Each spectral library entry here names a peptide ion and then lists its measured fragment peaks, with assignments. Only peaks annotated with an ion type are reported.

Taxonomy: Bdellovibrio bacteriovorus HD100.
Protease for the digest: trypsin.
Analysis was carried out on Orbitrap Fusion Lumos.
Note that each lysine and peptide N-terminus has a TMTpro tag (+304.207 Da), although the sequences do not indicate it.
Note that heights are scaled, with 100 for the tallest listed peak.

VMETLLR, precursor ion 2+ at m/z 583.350
765.41 [100%] b4, 175.12 [81%] y1, 502.33 [68%] y4, 878.50 [62%] b5, 664.36 [51%] b3, 404.28 [44%] b1, 762.42 [41%] y6, 747.40 [36%] b4-H2O,
305.21 [36%] cleaved tag, 271.18 [25%] y2-NH3, 535.32 [22%] b2, 860.48 [16%] b5-H2O, 574.34 [14%] precursor-H2O^2, 376.29 [14%] a1, 344.13 [12%] int(MET-H2O), 362.14 [12%] int(MET),
288.20 [11%] y2, 850.50 [8%] a5, 384.26 [8%] y3-NH3, 636.37 [7%] a3, 631.37 [7%] y5, 737.42 [7%] a4
Reliability: almost certain

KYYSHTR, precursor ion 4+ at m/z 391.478
369.26 [100%] b1^2, 136.08 [92%] imm. Y, 450.79 [68%] b2^2, 500.26 [51%] y4, 413.22 [36%] y3, 276.17 [33%] y2, 305.21 [27%] cleaved tag, 663.32 [25%] y5,
110.07 [22%] imm. H, 826.38 [21%] y6, 482.25 [14%] y4-H2O, 532.33 [10%] b3^2, 225.10 [9%] int(SH), 207.12 [9%] y3^2, 396.20 [6%] y3-NH3, 575.84 [6%] b4^2,
645.31 [5%] y5-H2O, 259.14 [4%] y2-NH3, 250.63 [4%] y4^2, 808.37 [4%] y6-H2O, 241.63 [4%] y4-H2O^2
Reliability: almost certain